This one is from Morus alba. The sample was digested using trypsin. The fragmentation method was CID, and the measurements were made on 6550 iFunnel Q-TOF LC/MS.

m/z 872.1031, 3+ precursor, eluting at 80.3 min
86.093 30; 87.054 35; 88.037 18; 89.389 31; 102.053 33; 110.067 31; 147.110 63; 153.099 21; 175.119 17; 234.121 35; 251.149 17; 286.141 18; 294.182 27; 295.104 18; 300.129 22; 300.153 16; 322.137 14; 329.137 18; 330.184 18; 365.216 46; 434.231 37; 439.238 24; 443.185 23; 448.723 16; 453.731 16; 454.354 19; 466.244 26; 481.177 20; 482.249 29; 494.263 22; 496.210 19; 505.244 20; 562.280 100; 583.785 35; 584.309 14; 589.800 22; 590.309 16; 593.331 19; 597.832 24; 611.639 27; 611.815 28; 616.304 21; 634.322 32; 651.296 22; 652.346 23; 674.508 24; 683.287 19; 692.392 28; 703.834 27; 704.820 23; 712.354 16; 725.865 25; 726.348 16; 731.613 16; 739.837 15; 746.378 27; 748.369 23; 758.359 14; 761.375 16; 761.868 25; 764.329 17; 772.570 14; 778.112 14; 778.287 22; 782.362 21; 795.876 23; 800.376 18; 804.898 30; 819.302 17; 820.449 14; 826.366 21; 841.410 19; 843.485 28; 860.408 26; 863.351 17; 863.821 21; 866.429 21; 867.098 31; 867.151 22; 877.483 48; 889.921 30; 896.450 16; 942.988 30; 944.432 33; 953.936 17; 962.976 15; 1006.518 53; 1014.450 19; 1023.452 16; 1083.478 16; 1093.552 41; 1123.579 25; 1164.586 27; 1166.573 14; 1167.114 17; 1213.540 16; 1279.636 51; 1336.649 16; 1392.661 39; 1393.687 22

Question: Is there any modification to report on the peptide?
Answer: No, nothing to report.

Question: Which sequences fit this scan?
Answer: LHGGTPANFLDVGGNASEGQVVEAFK
Conf.: 99%

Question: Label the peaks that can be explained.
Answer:
ion	m/z
b_11++	562.280
y_1+	147.110
y_9+	1006.518
b_13+	1279.636
y_8+	877.483
y_3+	365.216
y_10+	1093.552
y_14+	1392.661
imm N	87.054
b_7+	634.322
b_17++	804.898
b_12++	611.815
y_6+	692.392
y_11+	1164.586
y_2+	294.182
y_15++	746.378
b_5+	466.244
b_18-H2O++	860.408
b_15++	725.865
y_8++	439.238
b_17-H2O++	795.876
b_8+	748.369
int GGNA	300.129
y_4+	494.263
precursor-NH3+++	866.429
y_5+	593.331
b_2+	251.149
b_16++	761.375
int VEA	300.153
b_14+	1336.649
y_7+	820.449

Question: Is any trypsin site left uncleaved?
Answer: None present.

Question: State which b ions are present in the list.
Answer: b2, b5, b7, b8, b11, b12, b13, b14, b15, b16 and b17.